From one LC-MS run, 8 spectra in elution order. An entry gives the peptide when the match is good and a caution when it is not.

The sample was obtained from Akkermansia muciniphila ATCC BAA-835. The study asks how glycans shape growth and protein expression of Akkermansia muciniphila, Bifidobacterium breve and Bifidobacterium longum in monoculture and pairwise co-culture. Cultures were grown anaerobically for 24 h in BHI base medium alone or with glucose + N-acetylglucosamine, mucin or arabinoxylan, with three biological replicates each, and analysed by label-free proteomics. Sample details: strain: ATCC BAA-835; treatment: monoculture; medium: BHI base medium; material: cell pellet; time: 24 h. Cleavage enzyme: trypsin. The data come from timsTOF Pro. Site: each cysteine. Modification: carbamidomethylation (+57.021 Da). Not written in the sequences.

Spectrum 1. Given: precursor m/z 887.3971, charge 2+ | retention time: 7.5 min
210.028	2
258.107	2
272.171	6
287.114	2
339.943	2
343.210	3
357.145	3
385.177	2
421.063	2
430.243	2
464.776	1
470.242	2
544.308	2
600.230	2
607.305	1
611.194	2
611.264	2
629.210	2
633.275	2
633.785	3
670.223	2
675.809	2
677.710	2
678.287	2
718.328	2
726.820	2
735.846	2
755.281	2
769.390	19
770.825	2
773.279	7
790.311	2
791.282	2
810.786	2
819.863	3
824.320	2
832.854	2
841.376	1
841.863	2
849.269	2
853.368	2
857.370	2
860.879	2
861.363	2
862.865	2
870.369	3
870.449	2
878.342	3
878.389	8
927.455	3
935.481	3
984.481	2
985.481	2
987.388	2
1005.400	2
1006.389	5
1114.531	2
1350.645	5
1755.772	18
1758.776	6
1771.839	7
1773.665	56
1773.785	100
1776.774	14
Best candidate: W[Trp->Kynurenin]NNNQEGGTPQNSAPR
Confidence: low
Peak identities: y2 at 272.17 | b2-18 at 287.11 | y3 at 343.21 | y4 at 430.24 | y14-17^2 at 726.82 | y7 at 769.39 | b6-17 at 773.28 | b6 at 790.31 | y8 at 870.45 | parent-18^2 at 878.39 | y9 at 927.46 | y10 at 984.48 | y10 isotope at 985.48 | b9-18 at 987.39 | b9 at 1005.40 | parent at 1773.79

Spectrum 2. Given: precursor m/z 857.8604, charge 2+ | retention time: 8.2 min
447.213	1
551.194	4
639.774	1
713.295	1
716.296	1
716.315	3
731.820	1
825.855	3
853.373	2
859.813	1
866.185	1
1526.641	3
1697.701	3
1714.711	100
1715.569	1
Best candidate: GMTM[Oxidation]NPVDHPN[Deamidated]GGGEGK
Confidence: fairly high
Calculated mass: 1713.7087 Da | Mass error: -1.4 ppm | Matched intensity: 93% | Taxon: Akkermansia muciniphila
Peak identities: y5 at 447.21 | b5 at 551.19 | y13^2 at 639.77 | y14^2 at 713.30 | y8 at 716.32 | parent-64^2 at 825.86 | y9 at 853.37 | y15 at 1526.64 | parent at 1714.71

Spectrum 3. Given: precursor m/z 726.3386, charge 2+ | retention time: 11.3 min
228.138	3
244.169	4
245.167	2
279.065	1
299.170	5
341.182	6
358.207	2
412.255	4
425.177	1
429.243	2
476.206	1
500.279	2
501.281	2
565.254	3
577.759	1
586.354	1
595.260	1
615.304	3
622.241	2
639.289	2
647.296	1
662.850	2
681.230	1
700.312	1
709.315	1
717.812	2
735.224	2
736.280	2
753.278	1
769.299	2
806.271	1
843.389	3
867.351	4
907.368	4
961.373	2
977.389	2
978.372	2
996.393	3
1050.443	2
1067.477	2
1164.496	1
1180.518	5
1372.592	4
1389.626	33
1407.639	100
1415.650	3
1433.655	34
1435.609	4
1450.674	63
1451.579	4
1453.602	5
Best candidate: NIAIEGTNDAANPK + an aluminium ion in place of three protons (+23.958 Da) (site open)
Confidence: low
Peak identities: b2 at 228.14 | y2 at 244.17 | b3 at 299.17 | y3-17 at 341.18 | y3 at 358.21 | b4 at 412.26 | y4 at 429.24 | y5 at 500.28 | b5 at 565.25 | y6 at 615.30 | parent-17^2 at 717.81

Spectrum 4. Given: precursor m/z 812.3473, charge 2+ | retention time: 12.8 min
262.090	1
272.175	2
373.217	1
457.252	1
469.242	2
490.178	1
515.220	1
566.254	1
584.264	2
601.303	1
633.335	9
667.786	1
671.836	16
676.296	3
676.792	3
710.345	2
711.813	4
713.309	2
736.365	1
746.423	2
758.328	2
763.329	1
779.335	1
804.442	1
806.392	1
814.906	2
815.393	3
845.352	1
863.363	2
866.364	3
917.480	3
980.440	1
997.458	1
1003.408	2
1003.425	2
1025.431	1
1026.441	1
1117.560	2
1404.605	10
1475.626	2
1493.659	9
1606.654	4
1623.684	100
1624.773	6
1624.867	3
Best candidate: GMMSTIHSYTN[Ammonia-loss]DQR
Confidence: very low
Competing matches: GMMSTIHSYTNDQ[Ammonia-loss]R, very low
Peak identities under the best match: b5-18 at 490.18 | y4 at 515.22 | b7 at 758.33 | y6 at 779.34 | b8 at 845.35 | y7 at 866.36 | y8 at 1003.43 | parent at 1623.68

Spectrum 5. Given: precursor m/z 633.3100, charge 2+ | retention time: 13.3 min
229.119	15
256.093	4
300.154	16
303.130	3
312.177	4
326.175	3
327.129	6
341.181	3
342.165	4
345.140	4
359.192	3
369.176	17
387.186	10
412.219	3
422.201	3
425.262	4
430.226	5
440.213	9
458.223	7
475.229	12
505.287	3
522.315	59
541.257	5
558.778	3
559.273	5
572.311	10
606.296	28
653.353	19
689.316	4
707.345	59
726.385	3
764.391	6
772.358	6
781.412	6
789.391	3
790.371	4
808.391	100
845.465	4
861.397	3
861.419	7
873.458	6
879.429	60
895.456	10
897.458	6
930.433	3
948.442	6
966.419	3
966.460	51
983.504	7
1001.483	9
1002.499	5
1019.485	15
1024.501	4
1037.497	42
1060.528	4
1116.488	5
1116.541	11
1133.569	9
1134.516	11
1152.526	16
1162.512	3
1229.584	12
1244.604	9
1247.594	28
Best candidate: LDASATTNW[Dioxidation]VR
Confidence: fairly high
Calculated mass: 1264.6048 Da | Mass error: +0.5 ppm | Matched intensity: 63% | Taxon: Akkermansia muciniphila
Peak identities: b2 at 229.12 | b3 at 300.15 | int. DASA at 345.14 | a4 at 359.19 | b4-18 at 369.18 | b4 at 387.19 | a5 at 430.23 | y7^2 at 440.21 | b5 at 458.22 | y3-17 at 475.23 | b6-18 at 541.26 | b6 at 559.27 | y4 at 606.30 | y5 at 707.35 | y6 at 808.39 | y7-18 at 861.42 | y7 at 879.43 | y8-18 at 948.44 | y8 at 966.46 | y9-18 at 1019.49 | y9 at 1037.50 | y10-18 at 1134.52 | y10 at 1152.53

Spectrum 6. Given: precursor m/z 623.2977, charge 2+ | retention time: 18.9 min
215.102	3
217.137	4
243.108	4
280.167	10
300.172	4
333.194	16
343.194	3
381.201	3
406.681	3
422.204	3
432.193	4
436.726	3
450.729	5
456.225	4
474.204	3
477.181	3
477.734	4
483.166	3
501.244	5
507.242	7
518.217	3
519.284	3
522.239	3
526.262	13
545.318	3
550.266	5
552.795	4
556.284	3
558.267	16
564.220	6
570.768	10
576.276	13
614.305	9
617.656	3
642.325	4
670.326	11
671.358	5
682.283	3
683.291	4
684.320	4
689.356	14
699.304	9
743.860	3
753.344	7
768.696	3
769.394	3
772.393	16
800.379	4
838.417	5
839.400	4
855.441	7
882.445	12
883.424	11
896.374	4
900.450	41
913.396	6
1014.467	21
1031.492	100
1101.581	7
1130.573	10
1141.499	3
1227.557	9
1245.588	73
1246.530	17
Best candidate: none found

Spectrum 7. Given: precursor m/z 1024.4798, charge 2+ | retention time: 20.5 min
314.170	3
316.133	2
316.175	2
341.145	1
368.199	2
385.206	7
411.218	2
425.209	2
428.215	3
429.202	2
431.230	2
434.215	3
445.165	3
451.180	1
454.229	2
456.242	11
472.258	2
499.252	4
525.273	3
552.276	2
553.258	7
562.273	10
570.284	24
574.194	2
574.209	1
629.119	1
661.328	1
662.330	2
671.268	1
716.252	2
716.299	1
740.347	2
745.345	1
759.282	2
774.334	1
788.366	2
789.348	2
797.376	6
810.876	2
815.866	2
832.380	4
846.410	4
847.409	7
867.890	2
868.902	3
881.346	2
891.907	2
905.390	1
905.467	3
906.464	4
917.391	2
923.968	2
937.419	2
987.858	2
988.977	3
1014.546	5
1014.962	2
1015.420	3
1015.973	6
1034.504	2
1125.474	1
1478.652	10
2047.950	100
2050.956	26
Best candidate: AELAANPEW[Dioxidation]EPFVQMQR
Confidence: fairly high
Calculated mass: 2046.9469 Da | Mass error: -0.9 ppm | Matched intensity: 60% | Taxon: Akkermansia muciniphila
Peak identities: b3 at 314.17 | int. NPE at 341.15 | b4 at 385.21 | y3 at 434.22 | b5 at 456.24 | b6-18 at 552.28 | b6-17 at 553.26 | y4 at 562.27 | b6 at 570.28 | int. PEW[Dioxidation]E at 574.21 | int. PEW[Dioxidation]EP at 671.27 | y13^2 at 832.38 | y14^2 at 867.89 | y7 at 905.47 | parent-17^2 at 1015.97 | y8 at 1034.50 | b10-18 at 1125.47 | y11 at 1478.65 | parent at 2047.95

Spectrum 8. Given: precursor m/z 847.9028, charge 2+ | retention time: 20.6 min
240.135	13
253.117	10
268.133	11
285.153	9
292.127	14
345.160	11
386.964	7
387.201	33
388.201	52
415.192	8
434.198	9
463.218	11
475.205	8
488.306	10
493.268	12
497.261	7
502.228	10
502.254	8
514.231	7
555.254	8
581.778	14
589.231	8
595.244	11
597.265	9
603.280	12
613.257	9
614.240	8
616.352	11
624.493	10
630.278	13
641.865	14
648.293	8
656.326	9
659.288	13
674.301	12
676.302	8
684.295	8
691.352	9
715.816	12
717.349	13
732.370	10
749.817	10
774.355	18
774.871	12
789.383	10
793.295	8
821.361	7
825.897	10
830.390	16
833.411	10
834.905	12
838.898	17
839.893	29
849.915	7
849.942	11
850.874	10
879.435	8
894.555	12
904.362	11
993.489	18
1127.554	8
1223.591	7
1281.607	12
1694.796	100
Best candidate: unidentified